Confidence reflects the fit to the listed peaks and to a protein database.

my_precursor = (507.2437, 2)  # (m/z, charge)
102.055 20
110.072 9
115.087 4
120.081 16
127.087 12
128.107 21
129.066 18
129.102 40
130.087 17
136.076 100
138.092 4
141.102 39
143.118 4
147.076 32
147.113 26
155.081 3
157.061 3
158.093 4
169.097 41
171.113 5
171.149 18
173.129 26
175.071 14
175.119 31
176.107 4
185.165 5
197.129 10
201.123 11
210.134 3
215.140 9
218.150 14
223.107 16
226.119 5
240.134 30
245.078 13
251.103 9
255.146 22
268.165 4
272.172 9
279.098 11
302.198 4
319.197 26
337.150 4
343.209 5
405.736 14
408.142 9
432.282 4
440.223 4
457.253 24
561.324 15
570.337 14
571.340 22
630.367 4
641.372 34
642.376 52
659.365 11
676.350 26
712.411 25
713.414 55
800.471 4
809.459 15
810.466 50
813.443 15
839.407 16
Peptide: SSYDELTAK, probability 0.99
Formula: C43H68N10O18 | Calculated mass: 1012.4713 Da | Precursor mass error: +1.5 ppm | Matched intensity: 33% | Protein: Uncharacterized protein (PTTT1_LOCUS9472, A0A8J9TG14) | Measured neutral mass: 1012.473 Da
Peak labels:
- 136.076: imm Y
- 129.102: y1-18
- 147.076: a2
- 676.350: y6
- 319.197: y3
- 147.113: y1
- 102.055: imm E
- 130.087: y1-17
- 839.407: y7
- 561.324: y5
- 175.071: b2
- 218.150: y2
- 201.123: y2-17
- 408.142: YDE internal
- 432.282: y4
- 157.061: b2-18

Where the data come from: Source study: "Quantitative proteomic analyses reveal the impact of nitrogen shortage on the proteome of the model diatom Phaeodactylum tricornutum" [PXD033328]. Biological source: Phaeodactylum tricornutum. Sample conditions: strain: Pt1 CCMP2561; material: cells; time: 7 days. enzyme=trypsin. The peptide ions were fragmented by HCD; the mass spectrometer was Q Exactive HF.